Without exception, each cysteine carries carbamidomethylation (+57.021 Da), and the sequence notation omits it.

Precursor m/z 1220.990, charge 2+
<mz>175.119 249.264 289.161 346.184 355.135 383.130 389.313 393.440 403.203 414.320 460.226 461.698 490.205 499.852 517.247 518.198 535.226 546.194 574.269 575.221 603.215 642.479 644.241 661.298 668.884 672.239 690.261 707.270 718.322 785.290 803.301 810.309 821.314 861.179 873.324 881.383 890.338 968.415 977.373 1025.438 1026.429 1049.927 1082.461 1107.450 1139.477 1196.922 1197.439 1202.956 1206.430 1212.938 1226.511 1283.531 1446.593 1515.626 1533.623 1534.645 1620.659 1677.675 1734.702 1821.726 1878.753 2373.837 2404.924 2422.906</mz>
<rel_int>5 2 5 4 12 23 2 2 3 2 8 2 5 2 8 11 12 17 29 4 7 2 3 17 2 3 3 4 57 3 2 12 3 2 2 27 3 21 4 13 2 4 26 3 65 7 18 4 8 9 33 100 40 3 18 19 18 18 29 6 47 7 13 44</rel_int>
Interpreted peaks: 175.119 y_1+; 289.161 y_3+; 346.184 y_4+; 403.203 y_5+; 460.226 y_6+; 690.261 y_8-NH3+; 1734.702 b_15+; 1821.726 b_16+
Ranked matches:
1. [Acetyl]-MSCRQSSSSFWSSSSSCGGGGGR (confidence 0.90)
Modified residues: acetylation on the N-terminus | Formula: C94H145N33O38S3 | Theoretical neutral mass: 2439.9590 Da | Intensity explained: 7% | Backbone bonds with an ion: 7 of 22 | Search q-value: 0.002 | Source protein: Keratin, type I cytoskeletal 9 (Krt9, Q6RHW0) | Taxon: Mus musculus | Order not shown by the fragments: M1-S15

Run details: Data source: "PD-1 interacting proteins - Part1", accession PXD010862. Sample: Mus musculus. The study identifies proteins interacting with the coinhibitory receptor PD-1 in primary mouse CD4+ effector T cells by affinity purification of endogenously Twin-Strep-tagged PD-1 followed by mass spectrometry. Cells from PD-1-OST knock-in mice and from wild-type control mice were left unstimulated or treated with pervanadate for 2, 5 or 15 min, in three independent biological replicates. The sample: material: CD4+ effector T cells; extract: Strep-Tactin affinity purification of PD-1 complexes. Protein digestion was performed with trypsin. The instrument used was Orbitrap Fusion Lumos. Fragments with a clear isotope pattern were recalculated as singly charged ions.